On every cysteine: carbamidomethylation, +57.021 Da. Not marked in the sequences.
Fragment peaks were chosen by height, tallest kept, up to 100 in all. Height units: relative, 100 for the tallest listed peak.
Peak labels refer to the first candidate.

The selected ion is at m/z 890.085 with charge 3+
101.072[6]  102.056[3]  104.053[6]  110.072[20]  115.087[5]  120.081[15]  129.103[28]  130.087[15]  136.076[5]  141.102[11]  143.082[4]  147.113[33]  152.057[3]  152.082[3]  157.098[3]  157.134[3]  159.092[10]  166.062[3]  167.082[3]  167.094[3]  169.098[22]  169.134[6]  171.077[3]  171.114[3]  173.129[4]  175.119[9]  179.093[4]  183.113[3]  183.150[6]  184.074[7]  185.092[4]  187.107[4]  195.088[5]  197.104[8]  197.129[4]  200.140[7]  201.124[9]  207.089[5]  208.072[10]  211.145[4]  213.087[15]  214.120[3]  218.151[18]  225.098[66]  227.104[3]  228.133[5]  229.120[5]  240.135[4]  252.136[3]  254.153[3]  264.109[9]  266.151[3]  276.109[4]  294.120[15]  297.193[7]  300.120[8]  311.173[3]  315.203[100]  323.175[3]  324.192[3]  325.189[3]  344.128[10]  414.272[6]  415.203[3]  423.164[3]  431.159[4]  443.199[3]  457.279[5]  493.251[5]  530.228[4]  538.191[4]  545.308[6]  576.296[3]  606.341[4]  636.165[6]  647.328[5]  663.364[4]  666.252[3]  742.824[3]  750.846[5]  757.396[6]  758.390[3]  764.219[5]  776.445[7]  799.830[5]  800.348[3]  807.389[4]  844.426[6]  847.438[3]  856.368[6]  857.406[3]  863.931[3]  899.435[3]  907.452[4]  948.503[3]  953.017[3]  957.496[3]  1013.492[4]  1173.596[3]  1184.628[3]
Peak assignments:
| m/z | ion |
|---|---|
| 147.113 | y_1 +K |
| 218.151 | y_2 +A |
| 315.203 | y_3 +P |
| 414.272 | y_4 +V |
| 545.308 | y_5 +M |
| 757.396 | y_7 +PD |
| 844.426 | y_8 +S |
| 957.496 | y_9 +L |
| 1184.628 | y_12 +GGL |
| 953.017 | y_18++ |
| 225.098 | b_2 +SH |
| 636.165 | b_5 +S[Phospho]ED |
| 764.219 | b_6 +Q |
| 742.824 | b_12++ |
| 799.830 | b_14++ +GG |
| 856.368 | b_15++ +L |
| 129.103 | y_1-H2O |
| 130.087 | y_1-NH3 |
| 200.140 | y_2-H2O |
| 201.124 | y_2-NH3 |
| 297.193 | y_3-H2O |
| 1173.596 | y_22-H3PO4++ |
| 207.089 | b_2-H2O |
| 294.120 | b_3-H3PO4 |
| 423.164 | b_4-H3PO4 |
| 538.191 | b_5-H3PO4 |
| 666.252 | b_6-H3PO4 |
| 750.846 | b_14-H3PO4++ |
| 807.389 | b_15-H3PO4++ |
| 863.931 | b_16-H3PO4++ |
| 907.452 | b_17-H3PO4++ |
| 1013.492 | b_19-H3PO4++ |
| 197.104 | a_2 |
| 141.102 | int(PA-CO) |
| 157.098 | int(SP-CO) |
| 167.082 | int(SP-H2O) |
| 169.098 | int(PA) |
| 169.134 | int(VP-CO) |
| 171.114 | int(GL) |
| 183.150 | int(PI-CO) |
| 185.092 | int(SP) |
| 197.129 | int(VP) |
| 211.145 | int(PI) |
| 213.087 | int(PD) |
| 227.104 | int(EP) |
| 228.133 | int(GGL) |
| 300.120 | int(SPD) |
| 344.128 | int(PDM) |
| 431.159 | int(SPDM) |
| 443.199 | int(PDMV) |
| 101.072 | immonium Q |
| 102.056 | immonium E |
| 104.053 | immonium M |
| 110.072 | immonium H |
Match: SHS[Phospho]EDQPREPIQGGLLSPDMVPAK (98%)
Calculated mass: 2667.2364 Da
Matched intensity: 73%
Backbone bonds with an ion: 13 of 23
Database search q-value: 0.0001
Protein: non-specific serine/threonine protein kinase (stk-31, Q7S6A6)
Neutral mass: 2667.233 Da

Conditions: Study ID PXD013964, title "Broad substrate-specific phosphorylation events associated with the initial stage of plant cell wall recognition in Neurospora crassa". The sample was taken from Neurospora crassa. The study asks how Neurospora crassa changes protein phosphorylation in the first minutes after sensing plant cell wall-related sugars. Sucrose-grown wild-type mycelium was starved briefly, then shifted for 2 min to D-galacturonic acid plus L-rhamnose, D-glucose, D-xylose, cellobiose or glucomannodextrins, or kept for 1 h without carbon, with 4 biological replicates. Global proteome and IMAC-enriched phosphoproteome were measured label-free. Digestion: trypsin. Source instrument: Q Exactive.